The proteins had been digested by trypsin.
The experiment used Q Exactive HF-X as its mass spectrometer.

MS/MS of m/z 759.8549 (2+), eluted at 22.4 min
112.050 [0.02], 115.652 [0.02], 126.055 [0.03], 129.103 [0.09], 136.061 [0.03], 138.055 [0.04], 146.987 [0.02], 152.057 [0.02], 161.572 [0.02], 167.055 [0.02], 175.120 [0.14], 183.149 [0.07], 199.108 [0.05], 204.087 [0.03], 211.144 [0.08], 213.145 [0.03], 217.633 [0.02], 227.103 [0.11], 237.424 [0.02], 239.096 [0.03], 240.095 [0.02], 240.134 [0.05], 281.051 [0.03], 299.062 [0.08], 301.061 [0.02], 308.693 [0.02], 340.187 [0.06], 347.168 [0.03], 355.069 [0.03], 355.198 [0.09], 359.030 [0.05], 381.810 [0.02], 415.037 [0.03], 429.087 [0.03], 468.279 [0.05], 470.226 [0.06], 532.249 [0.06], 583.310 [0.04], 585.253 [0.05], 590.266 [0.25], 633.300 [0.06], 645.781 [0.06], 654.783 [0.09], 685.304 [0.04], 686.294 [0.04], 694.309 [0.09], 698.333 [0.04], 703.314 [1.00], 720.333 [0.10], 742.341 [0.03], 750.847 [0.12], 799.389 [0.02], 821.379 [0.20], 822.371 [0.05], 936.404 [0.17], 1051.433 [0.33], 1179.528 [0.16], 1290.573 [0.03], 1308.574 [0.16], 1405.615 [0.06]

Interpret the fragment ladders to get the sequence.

Precursor m/z 759.8549, charge 2+, neutral mass 1517.695 Da.

y ladder as read from the C-terminus, with water plus a proton (19.018) as the base:
y1 175.120: +156.102 = R
y3 347.168: +172.048 = tentatively D + G, order unknown
y5 532.249: +185.081 = tentatively A + N, or G + Q, order unknown
y6 633.300: +101.051 = T
y7 720.333: +87.033 = S
y8 821.379: +101.046 = T
y9 936.404: +115.025 = D
y10 1051.433: +115.029 = tentatively D
y11 1179.528: +128.095 = K
y12 1308.574: +129.046 = E
y13 1405.615: +97.041 = P
Going from the last y ion to the whole peptide (MH+): 113.09 = L/I

For the b series, read from the N-terminus and start from a proton (1.007):
b2 211.144: +210.137 = tentatively L/I + P, order unknown
b3 340.187: +129.043 = E
b4 468.279: +128.092 = K
b5 583.310: +115.031 = tentatively D
b6 698.333: +115.023 = D
b7 799.389: +101.056 = T

These singly charged ions give only part of the sequence: LPEK(115.031 Da)DTST(185.081 Da)(172.048 Da)R. Read L as L or I.

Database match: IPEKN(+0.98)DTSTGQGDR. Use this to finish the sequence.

115.031 Da is N(+0.98), whose residues add up to 115.027.
185.081 Da is GQ, whose residues add up to 185.080.
172.048 Da is GD, whose residues add up to 172.048.
Total: 1517.696 Da calculated, 1517.695 Da from the precursor.

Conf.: high, 99%
Fragment matches: 175.120 y1+, 347.168 y3+, 532.249 y5+, 633.300 y6+, 720.333 y7+, 821.379 y8+, 936.404 y9+, 1051.433 y10+, 1179.528 y11+, 590.266 y11++, 1308.574 y12+, 654.783 y12++, 1405.615 y13+, 703.314 y13++, 211.144 b2+, 340.187 b3+, 468.279 b4+, 583.310 b5+, 698.333 b6+, 799.389 b7+, 1290.573 y12-H2O+, 645.781 y12-H2O++, 694.309 y13-H2O++, 183.149 a2+, 750.847 parent-H2O++, 199.108 internal PE-CO, 227.103 internal PE, 355.198 internal PEK, 470.226 internal PEKN(+0.98), 585.253 internal PEKN(+0.98)D